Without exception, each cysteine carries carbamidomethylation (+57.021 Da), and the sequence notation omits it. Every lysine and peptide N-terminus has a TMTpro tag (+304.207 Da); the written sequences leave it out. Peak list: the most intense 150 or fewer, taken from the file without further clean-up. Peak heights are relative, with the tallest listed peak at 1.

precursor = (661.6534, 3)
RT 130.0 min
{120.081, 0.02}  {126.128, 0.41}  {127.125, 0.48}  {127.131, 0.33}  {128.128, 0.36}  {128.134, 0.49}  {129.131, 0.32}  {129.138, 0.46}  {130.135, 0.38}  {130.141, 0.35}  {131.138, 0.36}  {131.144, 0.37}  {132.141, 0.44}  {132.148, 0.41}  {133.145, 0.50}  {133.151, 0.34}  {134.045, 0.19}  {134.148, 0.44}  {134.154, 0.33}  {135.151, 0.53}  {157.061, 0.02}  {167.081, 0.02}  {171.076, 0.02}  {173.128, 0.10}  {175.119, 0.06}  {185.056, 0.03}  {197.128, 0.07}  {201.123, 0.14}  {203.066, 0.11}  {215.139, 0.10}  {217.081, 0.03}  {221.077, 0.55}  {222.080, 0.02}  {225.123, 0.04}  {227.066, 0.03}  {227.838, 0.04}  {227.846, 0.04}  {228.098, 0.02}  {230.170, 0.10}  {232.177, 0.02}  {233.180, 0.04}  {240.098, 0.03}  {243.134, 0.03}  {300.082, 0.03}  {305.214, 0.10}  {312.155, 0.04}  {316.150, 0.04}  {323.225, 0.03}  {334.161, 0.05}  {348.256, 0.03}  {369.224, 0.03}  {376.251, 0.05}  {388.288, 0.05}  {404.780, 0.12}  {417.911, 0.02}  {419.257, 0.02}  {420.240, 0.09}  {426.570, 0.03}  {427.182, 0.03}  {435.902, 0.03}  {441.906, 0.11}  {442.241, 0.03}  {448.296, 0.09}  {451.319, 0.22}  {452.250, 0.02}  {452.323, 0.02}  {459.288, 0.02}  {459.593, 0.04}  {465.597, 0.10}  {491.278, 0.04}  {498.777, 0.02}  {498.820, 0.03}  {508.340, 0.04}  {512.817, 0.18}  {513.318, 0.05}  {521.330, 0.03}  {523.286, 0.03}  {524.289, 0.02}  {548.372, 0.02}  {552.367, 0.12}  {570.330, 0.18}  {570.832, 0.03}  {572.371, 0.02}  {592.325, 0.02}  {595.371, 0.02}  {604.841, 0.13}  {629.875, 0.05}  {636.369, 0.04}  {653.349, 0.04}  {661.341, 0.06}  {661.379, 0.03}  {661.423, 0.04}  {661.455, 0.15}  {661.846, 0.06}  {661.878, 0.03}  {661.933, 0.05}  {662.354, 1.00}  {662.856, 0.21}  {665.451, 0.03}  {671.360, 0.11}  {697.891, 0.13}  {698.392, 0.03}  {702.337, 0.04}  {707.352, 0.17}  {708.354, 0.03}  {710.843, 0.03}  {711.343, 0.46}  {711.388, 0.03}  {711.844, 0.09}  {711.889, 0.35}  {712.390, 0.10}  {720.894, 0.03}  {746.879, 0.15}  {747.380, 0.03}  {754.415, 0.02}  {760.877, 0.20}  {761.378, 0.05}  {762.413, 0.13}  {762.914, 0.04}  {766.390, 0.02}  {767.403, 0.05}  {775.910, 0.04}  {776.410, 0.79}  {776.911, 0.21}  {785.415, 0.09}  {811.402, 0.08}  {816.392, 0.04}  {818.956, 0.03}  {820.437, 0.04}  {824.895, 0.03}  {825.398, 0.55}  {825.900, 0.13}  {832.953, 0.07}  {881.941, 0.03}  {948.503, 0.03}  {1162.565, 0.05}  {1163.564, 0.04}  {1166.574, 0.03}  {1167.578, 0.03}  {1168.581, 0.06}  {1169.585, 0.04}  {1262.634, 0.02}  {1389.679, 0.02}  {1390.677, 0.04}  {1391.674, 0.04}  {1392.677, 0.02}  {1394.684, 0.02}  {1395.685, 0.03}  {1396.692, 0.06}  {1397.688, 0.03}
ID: AKSEDS[Phospho]DVELSD
Estimated confidence: firm
Runners-up: none in contention
Molecular formula: C67[13C]14H134N15[15N]4O35P
Monoisotopic mass: 1981.9378 Da
Backbone bonds with an ion: 9 of 11
Residues whose order the peaks leave open: S6-D7, S11-D12
Annotation: 776.410: b9-H3PO4++, 221.077: y2, 825.398: b9++, 135.151: tag reporter, 133.145: tag reporter, 128.134: tag reporter, 127.125: tag reporter, 129.138: tag reporter, 711.343: b7++, 132.141: tag reporter, 134.148: tag reporter, 126.128: tag reporter, 132.148: tag reporter, 130.135: tag reporter, 131.144: tag reporter, 131.138: tag reporter, 128.128: tag reporter, 711.889: b8-H3PO4++, 130.141: tag reporter, 133.151: tag reporter, 127.131: tag reporter, 134.154: tag reporter, 129.131: tag reporter, 776.911: b9-H3PO4++ isotope, 760.877: b8++, 570.330: b5++, 512.817: b4++, 201.123: internal-LS, 825.900: b9++ isotope, 604.841: b6-H3PO4++, 404.780: b2++, 203.066: y2-H2O, 215.139: internal-EL-CO, 173.128: internal-LS-CO, 305.214: tag ion, 712.390: b8-H3PO4++ isotope, 448.296: b3++, 711.844: b7++ isotope, 832.953: b10-H3PO4++, 376.251: b1, 761.378: b8++ isotope, 334.161: y3, 513.318: b4++ isotope, 316.150: y3-H2O, 702.337: b7-H2O++, 816.392: b9-H2O++, 225.123: internal-EL-H2O, 243.134: internal-EL, 570.832: b5++ isotope, 881.941: b10++, 348.256: a1, 217.081: internal-SE, 222.080: y2 isotope

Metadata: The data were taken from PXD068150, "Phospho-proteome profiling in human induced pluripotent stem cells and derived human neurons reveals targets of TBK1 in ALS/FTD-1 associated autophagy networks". The sample comes from Homo sapiens. Conditions of this sample: method: TMTpro 18-plex, Orbitrap HCD MS2. Proteins were digested with trypsin. The technique used to fragment the peptides was HCD.